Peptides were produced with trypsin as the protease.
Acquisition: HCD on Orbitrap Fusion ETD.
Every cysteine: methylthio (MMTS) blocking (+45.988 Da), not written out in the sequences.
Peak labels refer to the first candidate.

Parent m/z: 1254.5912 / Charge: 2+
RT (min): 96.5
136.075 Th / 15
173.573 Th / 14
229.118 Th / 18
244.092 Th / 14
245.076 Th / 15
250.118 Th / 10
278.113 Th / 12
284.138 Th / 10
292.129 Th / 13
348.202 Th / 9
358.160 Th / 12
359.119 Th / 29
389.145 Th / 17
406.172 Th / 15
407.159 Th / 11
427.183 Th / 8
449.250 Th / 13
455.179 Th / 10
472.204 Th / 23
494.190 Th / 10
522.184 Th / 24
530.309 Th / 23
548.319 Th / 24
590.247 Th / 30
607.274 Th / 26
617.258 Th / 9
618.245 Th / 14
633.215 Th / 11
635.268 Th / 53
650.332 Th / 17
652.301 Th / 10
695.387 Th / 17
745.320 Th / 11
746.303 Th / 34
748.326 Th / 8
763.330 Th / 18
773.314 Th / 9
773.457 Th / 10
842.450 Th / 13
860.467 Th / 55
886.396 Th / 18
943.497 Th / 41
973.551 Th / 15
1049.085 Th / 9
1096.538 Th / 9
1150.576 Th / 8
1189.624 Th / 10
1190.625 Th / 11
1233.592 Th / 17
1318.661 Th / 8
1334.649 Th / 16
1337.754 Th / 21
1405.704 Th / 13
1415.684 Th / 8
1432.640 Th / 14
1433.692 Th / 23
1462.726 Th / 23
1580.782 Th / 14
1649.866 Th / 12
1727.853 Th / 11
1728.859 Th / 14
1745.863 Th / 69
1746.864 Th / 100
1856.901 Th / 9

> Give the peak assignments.
136.08,imm Y
229.12,b2
348.20,int PLH
358.16,b3
359.12,int DEN
389.15,int ENY-H2O
406.17,int NYQ
407.16,int ENY
449.25,int PLHT
455.18,b4-NH3
472.20,b4
522.18,int DENY
548.32,int PLHTV
607.27,a5
617.26,b5-H2O
618.25,b5-NH3
635.27,b5
650.33,y5
695.39,int PLHTVF
745.32,b6-H2O
746.30,b6-NH3
763.33,b6
842.45,y7-H2O
860.47,y7
973.55,y8
1189.62,y10
1190.63,y10+i
1318.66,y11
1405.70,y12
1462.73,y13
1727.85,y15-H2O
1728.86,y15-H2O+i
1745.86,y15
1746.86,y15+i
1856.90,y16-NH3

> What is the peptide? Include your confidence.
LDENYQPWGSESELPLHTVFF 0.99

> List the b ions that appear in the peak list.
b2, b3, b4, b5 and b6.

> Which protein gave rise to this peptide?
Lactoperoxidase (Lpo, Q5SW46), residues 476 to 496.

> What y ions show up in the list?
y5, y7, y8, y10, y11, y12, y13 and y15.